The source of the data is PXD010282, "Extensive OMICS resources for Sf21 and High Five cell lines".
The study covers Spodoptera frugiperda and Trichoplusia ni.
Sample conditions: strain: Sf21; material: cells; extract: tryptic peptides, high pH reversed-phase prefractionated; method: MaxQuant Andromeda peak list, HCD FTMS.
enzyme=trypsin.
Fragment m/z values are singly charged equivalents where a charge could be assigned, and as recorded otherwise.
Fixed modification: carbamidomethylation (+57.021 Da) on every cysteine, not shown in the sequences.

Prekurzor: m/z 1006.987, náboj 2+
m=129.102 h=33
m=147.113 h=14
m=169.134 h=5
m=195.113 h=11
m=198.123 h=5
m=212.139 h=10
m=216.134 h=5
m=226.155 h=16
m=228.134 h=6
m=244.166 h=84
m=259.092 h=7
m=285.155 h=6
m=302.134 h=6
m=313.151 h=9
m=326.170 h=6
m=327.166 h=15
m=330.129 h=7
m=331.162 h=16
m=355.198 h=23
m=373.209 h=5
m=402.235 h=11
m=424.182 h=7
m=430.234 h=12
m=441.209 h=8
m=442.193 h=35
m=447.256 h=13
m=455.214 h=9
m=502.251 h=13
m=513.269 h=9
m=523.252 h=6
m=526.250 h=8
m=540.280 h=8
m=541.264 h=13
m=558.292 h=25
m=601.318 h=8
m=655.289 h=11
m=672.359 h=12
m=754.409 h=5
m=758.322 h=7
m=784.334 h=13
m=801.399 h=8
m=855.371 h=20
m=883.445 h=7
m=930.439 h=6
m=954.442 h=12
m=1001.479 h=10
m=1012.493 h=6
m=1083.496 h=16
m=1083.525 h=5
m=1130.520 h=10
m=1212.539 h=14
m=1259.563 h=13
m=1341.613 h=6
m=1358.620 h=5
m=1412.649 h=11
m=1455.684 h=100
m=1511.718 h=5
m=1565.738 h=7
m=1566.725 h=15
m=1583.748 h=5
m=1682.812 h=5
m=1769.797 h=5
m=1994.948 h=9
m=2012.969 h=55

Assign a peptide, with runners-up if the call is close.
- KSDVQPVEEAEEAVEEPK - high

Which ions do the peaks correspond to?
m/z 1455.684: y13
m/z 244.166: y2
m/z 2012.969: parent
m/z 129.102: y1-H2O
m/z 558.292: b5
m/z 355.198: y3-H2O
m/z 331.162: b3
m/z 226.155: y2-H2O
m/z 1566.725: y14-NH3
m/z 147.113: y1
m/z 541.264: b5-NH3
m/z 1259.563: y11
m/z 502.251: y4
m/z 672.359: y6
m/z 1412.649: b13
m/z 655.289: PVEEAE internal
m/z 1130.520: y10
m/z 1001.479: y9
m/z 313.151: b3-H2O
m/z 455.214: PVEE internal
m/z 601.318: y5
m/z 540.280: b5-H2O
m/z 801.399: y7
m/z 526.250: PVEEA internal
m/z 330.129: EEA internal
m/z 883.445: b8
m/z 1565.738: y14-H2O
m/z 259.092: EE internal
m/z 302.134: SDV internal
m/z 1012.493: b9
m/z 930.439: y8
m/z 228.134: VQ internal
m/z 326.170: PVE internal
m/z 1341.613: b12
m/z 754.409: b7
m/z 1511.718: b14
m/z 198.123: b2-H2O
m/z 1358.620: y12
m/z 1083.525: b10
m/z 373.209: y3
m/z 1583.748: y14
m/z 216.134: b2
m/z 1769.797: b16
m/z 1682.812: y15

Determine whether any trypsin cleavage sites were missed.
The enzyme failed to cut after K1, giving a count of 1.